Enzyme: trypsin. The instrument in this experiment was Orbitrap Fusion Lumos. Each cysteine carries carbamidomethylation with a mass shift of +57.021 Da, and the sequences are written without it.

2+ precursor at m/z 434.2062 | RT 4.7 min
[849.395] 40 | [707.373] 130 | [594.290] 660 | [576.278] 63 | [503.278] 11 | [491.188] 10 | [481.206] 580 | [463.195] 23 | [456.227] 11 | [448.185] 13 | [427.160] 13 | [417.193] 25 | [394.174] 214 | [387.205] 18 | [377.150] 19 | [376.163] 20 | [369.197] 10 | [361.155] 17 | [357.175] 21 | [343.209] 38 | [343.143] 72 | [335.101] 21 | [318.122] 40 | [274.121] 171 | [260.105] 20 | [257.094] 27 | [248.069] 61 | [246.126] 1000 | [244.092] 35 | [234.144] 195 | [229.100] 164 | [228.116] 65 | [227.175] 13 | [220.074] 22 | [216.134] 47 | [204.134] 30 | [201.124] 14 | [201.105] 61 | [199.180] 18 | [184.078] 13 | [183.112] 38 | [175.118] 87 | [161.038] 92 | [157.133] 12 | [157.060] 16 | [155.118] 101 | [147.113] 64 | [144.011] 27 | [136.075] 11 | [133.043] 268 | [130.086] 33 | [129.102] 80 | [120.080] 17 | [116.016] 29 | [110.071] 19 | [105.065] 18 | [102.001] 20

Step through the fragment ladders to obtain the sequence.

Precursor m/z 434.2062 at 2+ works out to 866.398 Da neutral mass.

y ladder from the C-terminus, baseline water + proton = 19.018:
y1 147.113: +128.095 = K
y2 234.144: +87.031 = S
y3 394.174: +160.030 = C(+57.02)
y4 481.206: +87.032 = S
y5 594.290: +113.084 = L/I
y6 707.373: +113.083 = L/I
Final y -> MH+: 160.03 = C(+57.02)

b ions, from the N-terminus, starting at a proton (1.007):
b2 274.121: +273.114 = possibly C(+57.02) + L/I, or S + W
b3 387.205: +113.084 = L/I

CLISCSK matches; calculated mass 866.399 Da. Telling L from I takes more than these masses.

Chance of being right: 99%
Peak labels: 129.102 y1-H2O | 130.086 y1-NH3 | 133.043 a1 | 147.113 y1 | 183.112 IS-H2O internal | 199.180 LI-CO internal | 201.124 IS internal | 216.134 y2-H2O | 220.074 SC-CO internal | 227.175 LI internal | 234.144 y2 | 246.126 a2 | 248.069 SC internal | 274.121 b2 | 335.101 SCS internal | 343.143 ISC-H2O internal | 361.155 ISC internal | 369.197 b3-H2O | 376.163 y3-H2O | 377.150 y3-NH3 | 387.205 b3 | 394.174 y3 | 448.185 ISCS internal | 456.227 b4-H2O | 463.195 y4-H2O | 481.206 y4 | 576.278 y5-H2O | 594.290 y5 | 707.373 y6